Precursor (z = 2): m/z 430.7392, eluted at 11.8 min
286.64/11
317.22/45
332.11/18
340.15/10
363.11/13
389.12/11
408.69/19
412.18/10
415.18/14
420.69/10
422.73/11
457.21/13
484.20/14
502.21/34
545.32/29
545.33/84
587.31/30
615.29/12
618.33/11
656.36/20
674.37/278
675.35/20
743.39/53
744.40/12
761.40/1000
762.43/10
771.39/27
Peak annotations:
  317.22 y_3
  545.33 y_5
  674.37 y_6
  761.40 y_7
  656.36 y_6-H2O
  743.39 y_7-H2O
  332.11 internal SED
  415.18 internal EDIG
Match: VSEDIGIK 0.50; else VSEDLGIK 0.50
These differ only by I and L, which have the same mass.

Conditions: Species: Caulobacter vibrioides. Sample conditions: material: whole cells (total protein fraction). Enzyme used for proteolysis: trypsin. For these measurements the instrument was timsTOF Pro.